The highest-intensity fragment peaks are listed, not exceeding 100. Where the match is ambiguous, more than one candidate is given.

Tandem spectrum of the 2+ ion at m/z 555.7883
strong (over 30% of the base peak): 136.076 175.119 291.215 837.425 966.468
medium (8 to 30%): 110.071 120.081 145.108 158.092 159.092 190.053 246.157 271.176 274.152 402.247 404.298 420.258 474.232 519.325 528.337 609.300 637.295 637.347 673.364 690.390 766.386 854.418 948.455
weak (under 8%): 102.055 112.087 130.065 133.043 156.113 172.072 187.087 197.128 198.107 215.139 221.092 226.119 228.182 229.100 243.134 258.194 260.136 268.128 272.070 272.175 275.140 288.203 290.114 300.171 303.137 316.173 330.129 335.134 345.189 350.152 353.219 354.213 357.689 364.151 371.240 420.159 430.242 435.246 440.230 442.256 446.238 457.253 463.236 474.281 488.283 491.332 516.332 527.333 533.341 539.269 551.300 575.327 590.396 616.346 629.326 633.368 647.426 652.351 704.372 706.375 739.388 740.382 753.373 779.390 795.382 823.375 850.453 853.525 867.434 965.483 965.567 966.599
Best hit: [iTRAQ4plex]-EAEYWLR (fairly high); else [iTRAQ4plex]-EAEYWIR (very low)
These differ only by I and L, which have the same mass.
Modifications: an iTRAQ 4-plex tag on the N-terminus
Precursor error: -0.6 ppm
Cleavages seen: 6 of 6
Annotated peaks (first sequence): 102.055 [Imm-E], 112.087 [Imm-R-NH3], 136.076 [Imm-Y], 145.108 [cleaved tag], 158.092 [y1-NH3], 159.092 [Imm-W], 175.119 [y1], 246.157 [a1], 271.176 [y2-NH3], 274.152 [b1], 288.203 [y2], 345.189 [b2], 364.151 [AEY internal], 446.238 [a3], 457.253 [y3-NH3], 463.236 [YWL internal], 474.232 [b3], 474.281 [y3], 609.300 [a4], 637.295 [b4], 637.347 [y4], 766.386 [y5], 795.382 [a5], 823.375 [b5], 837.425 [y6]

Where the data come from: This one is from Mus musculus. Experimental condition: material: sperm; itraq mix: Cmtm4 knockout and wild type. Cleaved with trypsin. The spectra were recorded on Q Exactive.